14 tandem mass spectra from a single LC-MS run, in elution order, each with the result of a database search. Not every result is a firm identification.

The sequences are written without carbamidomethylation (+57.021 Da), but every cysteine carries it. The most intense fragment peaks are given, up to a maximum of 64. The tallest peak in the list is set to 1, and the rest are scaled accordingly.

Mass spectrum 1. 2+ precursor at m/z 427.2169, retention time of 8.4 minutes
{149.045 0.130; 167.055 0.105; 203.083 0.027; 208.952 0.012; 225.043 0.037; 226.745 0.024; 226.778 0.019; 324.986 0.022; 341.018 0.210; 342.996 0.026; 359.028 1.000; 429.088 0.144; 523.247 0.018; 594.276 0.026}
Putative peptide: RHDNAQL
Conf.: possible, 40%
Precursor neutral mass: 852.419 Da
Identified fragments:
b4	523.247
b5	594.276

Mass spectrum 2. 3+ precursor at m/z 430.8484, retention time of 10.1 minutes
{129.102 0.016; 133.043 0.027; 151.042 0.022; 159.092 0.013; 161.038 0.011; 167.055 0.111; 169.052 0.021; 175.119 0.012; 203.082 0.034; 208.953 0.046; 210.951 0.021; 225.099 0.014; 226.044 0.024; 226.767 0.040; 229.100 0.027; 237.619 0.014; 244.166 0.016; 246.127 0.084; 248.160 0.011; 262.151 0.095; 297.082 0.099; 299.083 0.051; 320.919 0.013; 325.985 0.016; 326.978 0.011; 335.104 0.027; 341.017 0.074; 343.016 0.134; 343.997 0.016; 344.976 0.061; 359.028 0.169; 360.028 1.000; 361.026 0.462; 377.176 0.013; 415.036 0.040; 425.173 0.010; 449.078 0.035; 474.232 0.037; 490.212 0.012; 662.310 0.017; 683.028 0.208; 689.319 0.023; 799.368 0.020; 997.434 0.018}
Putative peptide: WSSHEGHCYK
Conf.: possible, 60%
Precursor neutral mass: 1289.523 Da
Identified fragments:
y1-H2O	129.102
imm. C(cam)	133.043
imm. W	159.092
a2	246.127
p-NH3(3+)	425.173

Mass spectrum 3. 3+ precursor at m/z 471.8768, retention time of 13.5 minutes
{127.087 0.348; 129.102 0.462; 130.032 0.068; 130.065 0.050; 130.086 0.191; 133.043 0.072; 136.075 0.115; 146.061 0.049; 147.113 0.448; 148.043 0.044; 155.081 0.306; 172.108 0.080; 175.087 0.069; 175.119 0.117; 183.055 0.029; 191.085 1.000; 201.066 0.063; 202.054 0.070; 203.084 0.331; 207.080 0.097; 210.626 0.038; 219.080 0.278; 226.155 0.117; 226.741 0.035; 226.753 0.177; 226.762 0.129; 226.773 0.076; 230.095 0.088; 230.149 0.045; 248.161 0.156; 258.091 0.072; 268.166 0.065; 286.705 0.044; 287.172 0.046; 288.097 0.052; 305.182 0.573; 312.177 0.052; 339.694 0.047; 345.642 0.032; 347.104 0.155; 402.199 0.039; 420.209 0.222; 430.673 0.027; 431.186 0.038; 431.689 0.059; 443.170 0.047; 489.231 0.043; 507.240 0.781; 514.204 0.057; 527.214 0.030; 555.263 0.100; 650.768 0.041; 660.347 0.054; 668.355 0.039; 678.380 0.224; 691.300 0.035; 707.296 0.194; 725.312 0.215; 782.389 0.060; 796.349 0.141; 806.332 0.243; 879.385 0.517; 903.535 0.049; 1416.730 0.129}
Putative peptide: IGGDECNINEHR
Conf.: probable, 85%
Intensity explained: 5% | Precursor neutral mass: 1412.609 Da
Identified fragments:
imm. C(cam)	133.043
y1	175.119
y2	312.177
y4	555.263
y11(2+)	650.768
y6	782.389

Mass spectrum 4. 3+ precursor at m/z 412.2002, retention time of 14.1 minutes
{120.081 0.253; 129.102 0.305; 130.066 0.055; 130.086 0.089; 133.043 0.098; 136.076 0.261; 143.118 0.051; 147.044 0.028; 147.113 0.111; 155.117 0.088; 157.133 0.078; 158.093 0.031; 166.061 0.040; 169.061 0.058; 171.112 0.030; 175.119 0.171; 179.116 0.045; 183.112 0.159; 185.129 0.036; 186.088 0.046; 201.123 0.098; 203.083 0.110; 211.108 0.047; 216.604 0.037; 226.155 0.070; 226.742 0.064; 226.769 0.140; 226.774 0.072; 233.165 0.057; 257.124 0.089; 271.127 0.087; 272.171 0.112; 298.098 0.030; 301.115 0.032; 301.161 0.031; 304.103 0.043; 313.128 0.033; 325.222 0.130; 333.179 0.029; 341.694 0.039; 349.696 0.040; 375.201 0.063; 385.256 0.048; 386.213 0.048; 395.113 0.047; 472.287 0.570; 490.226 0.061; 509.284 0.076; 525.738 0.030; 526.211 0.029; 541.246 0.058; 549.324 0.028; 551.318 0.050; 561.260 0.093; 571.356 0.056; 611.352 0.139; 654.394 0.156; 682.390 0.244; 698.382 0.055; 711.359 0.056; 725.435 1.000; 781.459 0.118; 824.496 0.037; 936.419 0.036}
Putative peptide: LAGGGDGYHM(ox)LK
Conf.: possible, 40%
Precursor neutral mass: 1233.579 Da
Identified fragments:
y1-H2O	129.102
y1-NH3	130.086
imm. Y	136.076
y1	147.113
a2	157.133
b2	185.129
y10(2+)	525.738
y11(2+)	561.260
y8	936.419

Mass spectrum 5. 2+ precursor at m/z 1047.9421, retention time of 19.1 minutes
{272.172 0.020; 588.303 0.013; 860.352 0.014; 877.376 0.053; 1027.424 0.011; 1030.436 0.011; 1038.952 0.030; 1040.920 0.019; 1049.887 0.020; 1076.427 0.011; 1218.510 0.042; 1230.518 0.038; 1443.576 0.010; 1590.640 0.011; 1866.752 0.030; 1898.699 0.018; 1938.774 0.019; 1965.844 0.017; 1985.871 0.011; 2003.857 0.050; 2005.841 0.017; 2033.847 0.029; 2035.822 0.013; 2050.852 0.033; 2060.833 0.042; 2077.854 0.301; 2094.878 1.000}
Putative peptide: EVMQFTEHTDCECRPR
Conf.: probable, 90%
Intensity explained: 67% | Precursor neutral mass: 2093.870 Da
Identified fragments:
y2	272.172
y4	588.303
y6-NH3	860.352
y6	877.376
y8-NH3	1076.427
b10	1218.510
y9	1230.518
y11-NH3	1443.576
y12-NH3	1590.640
y14	1866.752
y15	1965.844
p	2094.878

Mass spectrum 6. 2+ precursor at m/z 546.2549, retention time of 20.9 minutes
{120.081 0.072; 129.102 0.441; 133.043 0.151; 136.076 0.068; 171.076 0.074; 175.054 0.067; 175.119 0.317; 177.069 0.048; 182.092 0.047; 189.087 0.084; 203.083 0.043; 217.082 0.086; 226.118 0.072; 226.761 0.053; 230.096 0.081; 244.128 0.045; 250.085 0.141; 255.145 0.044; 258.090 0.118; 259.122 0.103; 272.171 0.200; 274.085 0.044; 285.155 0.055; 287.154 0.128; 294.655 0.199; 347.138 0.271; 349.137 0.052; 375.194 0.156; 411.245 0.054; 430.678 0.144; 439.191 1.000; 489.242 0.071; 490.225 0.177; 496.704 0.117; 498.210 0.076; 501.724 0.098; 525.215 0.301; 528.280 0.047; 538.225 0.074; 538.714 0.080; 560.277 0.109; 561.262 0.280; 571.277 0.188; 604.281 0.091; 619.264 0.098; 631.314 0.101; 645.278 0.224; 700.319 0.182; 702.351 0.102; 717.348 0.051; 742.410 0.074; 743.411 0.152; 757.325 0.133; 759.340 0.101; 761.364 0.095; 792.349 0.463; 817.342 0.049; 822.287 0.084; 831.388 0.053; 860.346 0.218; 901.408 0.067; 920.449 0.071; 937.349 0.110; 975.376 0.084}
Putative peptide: YPEAAANAER
Conf.: probable, 90%
Intensity explained: 11% | Precursor neutral mass: 1090.495 Da
Identified fragments:
imm. Y	136.076
y1	175.119
y3	375.194
y4	489.242
y5	560.277
y6	631.314
y7	702.351
y8	831.388

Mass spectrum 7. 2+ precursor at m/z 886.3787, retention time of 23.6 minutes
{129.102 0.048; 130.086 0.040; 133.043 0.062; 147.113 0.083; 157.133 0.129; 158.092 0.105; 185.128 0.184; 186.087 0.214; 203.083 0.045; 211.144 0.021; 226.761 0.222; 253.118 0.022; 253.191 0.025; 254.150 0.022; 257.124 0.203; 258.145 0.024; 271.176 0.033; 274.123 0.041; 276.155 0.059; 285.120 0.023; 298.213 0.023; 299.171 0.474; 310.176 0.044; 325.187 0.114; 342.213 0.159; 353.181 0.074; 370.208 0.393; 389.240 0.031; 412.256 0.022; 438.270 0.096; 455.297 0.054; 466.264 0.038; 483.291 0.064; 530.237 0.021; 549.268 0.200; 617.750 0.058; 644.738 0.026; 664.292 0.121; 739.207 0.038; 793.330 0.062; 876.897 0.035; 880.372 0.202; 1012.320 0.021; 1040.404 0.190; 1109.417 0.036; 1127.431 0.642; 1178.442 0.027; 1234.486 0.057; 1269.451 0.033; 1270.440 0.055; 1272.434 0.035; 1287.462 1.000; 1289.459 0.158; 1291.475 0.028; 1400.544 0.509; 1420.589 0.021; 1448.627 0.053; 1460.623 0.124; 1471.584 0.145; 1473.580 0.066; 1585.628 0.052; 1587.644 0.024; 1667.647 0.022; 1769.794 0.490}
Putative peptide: IANALCSCSEDCLEK selected as M+2
Conf.: confident, 99%
Intensity explained: 74% | Precursor neutral mass: 1770.743 Da (M+2 peak)
Identified fragments:
y1-H2O	129.102
y1-NH3	130.086
imm. C(cam)	133.043
y1	147.113
a2	157.133
internal AN-CO	158.092
b2	185.128
internal AN	186.087
internal ANA	257.124
y2-H2O	258.145
a3	271.176
internal LC	274.123
y2	276.155
b3	299.171
a4	342.213
b4-NH3	353.181
b4	370.208
y3	389.240
a5	455.297
b5-NH3	466.264
b5	483.291
y4	549.268
y5	664.292
y6	793.330
y7	880.372
y8	1040.404
y9-H2O	1109.417
y9	1127.431
y10-H2O	1269.451
y10-NH3	1270.440
y10	1287.462
y11	1400.544
y12	1471.584
y13	1585.628

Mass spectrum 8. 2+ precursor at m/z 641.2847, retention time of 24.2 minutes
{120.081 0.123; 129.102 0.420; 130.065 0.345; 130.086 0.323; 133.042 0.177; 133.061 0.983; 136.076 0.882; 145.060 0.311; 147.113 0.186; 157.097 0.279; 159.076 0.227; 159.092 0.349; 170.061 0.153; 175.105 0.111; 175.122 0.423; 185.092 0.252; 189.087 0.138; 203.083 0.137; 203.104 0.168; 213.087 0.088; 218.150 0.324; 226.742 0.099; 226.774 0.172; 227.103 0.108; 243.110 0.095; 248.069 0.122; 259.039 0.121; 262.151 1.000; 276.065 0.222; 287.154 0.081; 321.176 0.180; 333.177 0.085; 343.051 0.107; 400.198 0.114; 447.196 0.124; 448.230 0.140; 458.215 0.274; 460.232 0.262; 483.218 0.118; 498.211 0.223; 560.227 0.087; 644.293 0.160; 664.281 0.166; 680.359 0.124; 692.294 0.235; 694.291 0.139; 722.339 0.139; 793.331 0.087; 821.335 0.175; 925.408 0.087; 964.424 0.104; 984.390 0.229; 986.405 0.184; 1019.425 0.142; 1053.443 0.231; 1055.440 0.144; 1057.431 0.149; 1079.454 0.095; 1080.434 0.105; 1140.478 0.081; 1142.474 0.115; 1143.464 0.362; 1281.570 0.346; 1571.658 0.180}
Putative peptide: TTDNQWWSFP
Conf.: unlikely, 30%
Precursor neutral mass: 1280.555 Da
Identified fragments:
imm. F	120.081
imm. W	159.092
a2	175.105
b2-H2O	185.092
b2	203.104
b5	560.227
y5	722.339
y7	964.424
b8	1019.425
y8	1079.454

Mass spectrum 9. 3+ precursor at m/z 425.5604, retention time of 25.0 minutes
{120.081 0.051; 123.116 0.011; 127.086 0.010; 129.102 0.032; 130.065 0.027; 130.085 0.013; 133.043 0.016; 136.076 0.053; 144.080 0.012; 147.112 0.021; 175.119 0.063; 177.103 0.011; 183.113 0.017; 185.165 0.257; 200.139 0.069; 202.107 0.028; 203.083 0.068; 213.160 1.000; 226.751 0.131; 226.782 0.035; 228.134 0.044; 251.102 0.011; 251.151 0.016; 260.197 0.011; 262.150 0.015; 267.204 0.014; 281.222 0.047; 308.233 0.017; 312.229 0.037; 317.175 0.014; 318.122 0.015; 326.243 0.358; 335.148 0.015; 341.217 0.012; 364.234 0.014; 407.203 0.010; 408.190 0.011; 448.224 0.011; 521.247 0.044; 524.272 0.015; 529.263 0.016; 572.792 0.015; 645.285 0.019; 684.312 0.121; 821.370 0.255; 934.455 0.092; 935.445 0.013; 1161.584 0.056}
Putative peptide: INLLHYSVCR
Conf.: probable, 90%
Close rivals: INILHYSVCR (unlikely, 10%)
Intensity explained: 27% | Precursor neutral mass: 1273.659 Da
Identified fragments for the first candidate:
imm. C(cam)	133.043
imm. Y	136.076
y1	175.119
a2	200.139
b2	228.134
y2-NH3	318.122
y2	335.148
b3	341.217
internal LLH	364.234
y4	521.247
y8(2+)	524.272
y5	684.312
y6	821.370
y7	934.455
y9	1161.584

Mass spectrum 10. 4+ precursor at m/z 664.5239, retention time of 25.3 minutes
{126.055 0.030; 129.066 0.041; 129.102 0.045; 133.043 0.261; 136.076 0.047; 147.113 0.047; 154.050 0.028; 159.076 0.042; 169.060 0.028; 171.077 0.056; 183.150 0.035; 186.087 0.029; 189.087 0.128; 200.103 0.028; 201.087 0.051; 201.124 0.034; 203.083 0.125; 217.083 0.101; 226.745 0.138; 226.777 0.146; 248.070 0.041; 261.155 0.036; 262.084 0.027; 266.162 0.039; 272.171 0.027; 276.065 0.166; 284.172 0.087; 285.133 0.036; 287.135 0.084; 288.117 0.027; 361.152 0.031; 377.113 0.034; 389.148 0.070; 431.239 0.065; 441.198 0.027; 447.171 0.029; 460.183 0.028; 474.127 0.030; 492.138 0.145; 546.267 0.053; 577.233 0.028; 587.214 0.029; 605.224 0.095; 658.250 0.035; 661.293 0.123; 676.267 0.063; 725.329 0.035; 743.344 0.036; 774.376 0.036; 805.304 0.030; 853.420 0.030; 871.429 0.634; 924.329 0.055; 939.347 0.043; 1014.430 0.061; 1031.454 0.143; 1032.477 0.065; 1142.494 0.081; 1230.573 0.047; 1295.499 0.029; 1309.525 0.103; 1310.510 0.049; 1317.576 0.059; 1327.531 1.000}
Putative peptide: SECDIAESCTGQSAQCPLDDFHK
Conf.: likely, 75%
Precursor neutral mass: 2654.066 Da
Identified fragments:
y1-H2O	129.102
imm. C(cam)	133.043
y1	147.113
a2	189.087
b2	217.083
y2-H2O	266.162
y2	284.172
internal TGQ	287.135
internal AES	288.117
b3	377.113
internal CDI	389.148
y3	431.239
internal PLDD	441.198
internal CDIA	460.183
b4-H2O	474.127
b4	492.138
y4	546.267
b5-H2O	587.214
b5	605.224
b6-H2O	658.250
y5	661.293
b6	676.267
internal PLDDFH	725.329
y6	774.376
b7	805.304
y7-H2O	853.420
y7	871.429
y8-NH3	1014.430
y8	1031.454
y9-NH3	1142.494
y11	1317.576

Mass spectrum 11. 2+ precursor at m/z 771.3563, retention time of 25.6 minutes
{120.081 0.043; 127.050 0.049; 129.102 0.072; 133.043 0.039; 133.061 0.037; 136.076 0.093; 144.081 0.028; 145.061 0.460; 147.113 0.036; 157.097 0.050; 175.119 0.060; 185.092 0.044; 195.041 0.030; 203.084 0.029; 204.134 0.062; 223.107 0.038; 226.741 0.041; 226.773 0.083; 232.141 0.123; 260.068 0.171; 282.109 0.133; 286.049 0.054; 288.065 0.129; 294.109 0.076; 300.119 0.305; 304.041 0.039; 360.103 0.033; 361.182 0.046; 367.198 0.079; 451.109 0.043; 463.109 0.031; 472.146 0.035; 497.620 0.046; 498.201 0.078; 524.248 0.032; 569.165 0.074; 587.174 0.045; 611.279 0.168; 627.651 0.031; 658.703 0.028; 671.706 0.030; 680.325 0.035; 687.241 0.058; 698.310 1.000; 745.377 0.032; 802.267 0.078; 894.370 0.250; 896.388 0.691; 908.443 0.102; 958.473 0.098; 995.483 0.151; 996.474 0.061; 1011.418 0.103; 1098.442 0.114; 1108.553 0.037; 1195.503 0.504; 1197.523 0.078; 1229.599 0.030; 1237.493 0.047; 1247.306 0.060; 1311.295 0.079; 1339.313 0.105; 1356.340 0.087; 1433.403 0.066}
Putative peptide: SDGSSLSYENVVER
Conf.: possible, 60%
Close rivals: SDGSSISYENVVER (unlikely, 5%)
Precursor neutral mass: 1540.698 Da
Identified fragments for the first candidate:
imm. Y	136.076
y1	175.119
y6	745.377
y7	908.443
y8	995.483
y9	1108.553

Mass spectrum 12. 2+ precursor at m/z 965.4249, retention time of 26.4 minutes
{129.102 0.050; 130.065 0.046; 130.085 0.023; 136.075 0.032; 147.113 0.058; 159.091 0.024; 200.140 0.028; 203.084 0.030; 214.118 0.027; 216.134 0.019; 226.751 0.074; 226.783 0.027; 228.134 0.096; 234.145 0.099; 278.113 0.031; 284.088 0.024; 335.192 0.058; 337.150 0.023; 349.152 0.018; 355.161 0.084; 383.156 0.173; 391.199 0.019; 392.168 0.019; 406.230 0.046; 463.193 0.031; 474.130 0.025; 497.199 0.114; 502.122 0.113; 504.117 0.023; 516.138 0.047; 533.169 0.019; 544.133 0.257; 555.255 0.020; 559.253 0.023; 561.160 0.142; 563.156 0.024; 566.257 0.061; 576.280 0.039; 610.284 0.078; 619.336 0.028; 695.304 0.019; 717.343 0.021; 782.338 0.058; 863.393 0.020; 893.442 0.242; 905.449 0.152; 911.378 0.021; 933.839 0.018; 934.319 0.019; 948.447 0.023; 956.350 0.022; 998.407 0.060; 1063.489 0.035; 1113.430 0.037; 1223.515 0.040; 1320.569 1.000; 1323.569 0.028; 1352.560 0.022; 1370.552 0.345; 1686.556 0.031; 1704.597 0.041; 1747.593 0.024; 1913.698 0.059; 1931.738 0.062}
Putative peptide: EN(-nh3)GVNIPCAEEDVKCGR
Conf.: likely, 70%
Precursor neutral mass: 1928.835 Da
Identified fragments:
b3	284.088
a4	355.161
b4	383.156
y3	392.168
b5	497.199
b6	610.284
y5	619.336
y7	863.393
y9	1063.489
y10	1223.515
y11	1320.569

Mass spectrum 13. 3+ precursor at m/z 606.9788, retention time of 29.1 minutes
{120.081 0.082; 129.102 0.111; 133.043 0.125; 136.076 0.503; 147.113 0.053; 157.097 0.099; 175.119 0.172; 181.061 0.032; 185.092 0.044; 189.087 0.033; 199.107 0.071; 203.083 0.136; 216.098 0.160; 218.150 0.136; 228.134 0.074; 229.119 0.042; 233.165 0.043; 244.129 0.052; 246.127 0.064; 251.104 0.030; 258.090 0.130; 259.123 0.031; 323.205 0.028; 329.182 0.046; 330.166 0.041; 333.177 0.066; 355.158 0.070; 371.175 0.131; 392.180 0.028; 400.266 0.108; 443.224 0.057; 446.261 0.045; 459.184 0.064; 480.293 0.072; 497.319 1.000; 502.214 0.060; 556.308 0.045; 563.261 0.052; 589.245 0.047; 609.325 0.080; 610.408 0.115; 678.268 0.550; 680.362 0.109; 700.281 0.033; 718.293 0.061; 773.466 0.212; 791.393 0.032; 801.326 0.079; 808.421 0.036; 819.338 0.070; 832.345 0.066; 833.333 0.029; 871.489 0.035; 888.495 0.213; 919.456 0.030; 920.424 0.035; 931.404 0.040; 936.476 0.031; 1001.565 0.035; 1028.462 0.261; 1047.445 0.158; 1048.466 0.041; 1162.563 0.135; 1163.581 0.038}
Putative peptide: SQLNLTPEQQAYLDAK
Conf.: confident, 99%
Intensity explained: 26% | Precursor neutral mass: 1817.915 Da
Identified fragments:
y1-H2O	129.102
imm. Y	136.076
y1	147.113
b2	216.098
y2	218.150
b3	329.182
y3	333.177
internal PEQ	355.158
internal YLD	392.180
b4	443.224
y4	446.261
b5	556.308
y5	609.325
y6	680.362
y7-NH3	791.393
y7	808.421
y8-NH3	919.456
y8	936.476
y10	1162.563

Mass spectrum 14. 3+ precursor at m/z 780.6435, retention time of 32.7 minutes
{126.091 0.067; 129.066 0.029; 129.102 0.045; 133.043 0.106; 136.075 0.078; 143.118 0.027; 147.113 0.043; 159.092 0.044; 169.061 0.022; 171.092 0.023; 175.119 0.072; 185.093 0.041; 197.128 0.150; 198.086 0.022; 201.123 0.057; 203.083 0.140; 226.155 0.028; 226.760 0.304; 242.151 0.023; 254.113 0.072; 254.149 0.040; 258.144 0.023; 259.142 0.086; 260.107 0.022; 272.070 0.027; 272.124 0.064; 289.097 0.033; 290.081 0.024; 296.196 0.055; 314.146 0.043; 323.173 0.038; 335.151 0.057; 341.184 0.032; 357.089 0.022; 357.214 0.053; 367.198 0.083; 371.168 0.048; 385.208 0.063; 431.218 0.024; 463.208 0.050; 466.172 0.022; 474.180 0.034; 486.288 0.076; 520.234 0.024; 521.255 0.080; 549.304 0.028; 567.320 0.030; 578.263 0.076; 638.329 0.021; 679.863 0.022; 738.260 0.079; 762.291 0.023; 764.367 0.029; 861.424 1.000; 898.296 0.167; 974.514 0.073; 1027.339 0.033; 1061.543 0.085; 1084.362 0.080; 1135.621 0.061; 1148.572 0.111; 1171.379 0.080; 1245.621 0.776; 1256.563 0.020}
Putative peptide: KLHSWVECESGECCDQCR
Conf.: probable, 90%
Intensity explained: 13% | Precursor neutral mass: 2338.909 Da
Identified fragments:
imm. C(cam)	133.043
imm. W	159.092
y1	175.119
y2	335.151
y3	463.208
y5	738.260
y6	898.296
y7	1027.339
y8	1084.362
b10	1256.563

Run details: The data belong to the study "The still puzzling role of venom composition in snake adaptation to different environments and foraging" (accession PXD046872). Venoms from five sympatric pit viper species (Bothrocophias hyoprora, Bothrops taeniatus, Bothrops bilineatus smaragdinus, Bothrops brazili, Bothrops atrox) collected in the wild in the Amazon rainforest were compared. The aim was to see whether venom composition relates to arboreal versus terrestrial habitat or to species dispersal. Venom gland transcriptomes served as the database for shotgun proteomics of venoms pooled per species, each injected three times. Pooled venom per species (30 µg) reduced, alkylated, FASP trypsin digestion, StageTip C18 desalting; 100 ng injected in triplicate on PepMap Neo C18 nanoLC, Orbitrap Exploris 480, positive DDA top-20 HCD. Recorded for this sample: material: venom (pooled per species); extract: in-solution tryptic digest (FASP); setting: wild-caught, Amazon rainforest. Protease used: trypsin. For these measurements the instrument was Orbitrap Exploris 480.